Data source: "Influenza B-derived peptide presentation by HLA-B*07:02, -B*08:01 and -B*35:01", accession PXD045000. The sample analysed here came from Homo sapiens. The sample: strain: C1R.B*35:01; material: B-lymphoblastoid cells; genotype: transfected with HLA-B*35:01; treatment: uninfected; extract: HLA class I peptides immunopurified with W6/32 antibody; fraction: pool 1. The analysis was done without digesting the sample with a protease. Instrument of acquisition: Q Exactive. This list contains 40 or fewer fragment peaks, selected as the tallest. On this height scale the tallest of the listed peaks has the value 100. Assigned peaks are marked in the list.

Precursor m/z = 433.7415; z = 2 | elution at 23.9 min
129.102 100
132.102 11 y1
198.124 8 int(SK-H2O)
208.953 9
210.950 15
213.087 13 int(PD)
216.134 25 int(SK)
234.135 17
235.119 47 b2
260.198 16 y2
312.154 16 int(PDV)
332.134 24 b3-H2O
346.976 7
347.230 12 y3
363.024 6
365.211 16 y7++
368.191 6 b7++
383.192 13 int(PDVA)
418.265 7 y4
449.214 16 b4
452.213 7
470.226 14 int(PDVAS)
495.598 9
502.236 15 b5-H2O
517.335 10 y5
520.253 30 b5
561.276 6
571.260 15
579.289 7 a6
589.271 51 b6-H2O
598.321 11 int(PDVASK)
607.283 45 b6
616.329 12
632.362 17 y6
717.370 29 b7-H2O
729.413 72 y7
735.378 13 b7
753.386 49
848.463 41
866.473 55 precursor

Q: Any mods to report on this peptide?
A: No reportable modification.

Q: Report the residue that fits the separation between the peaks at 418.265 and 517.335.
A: A difference of 99.070 is observed; it matches valine (V), residue mass 99.068.

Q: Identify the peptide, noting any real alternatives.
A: HPDVASKL [confident]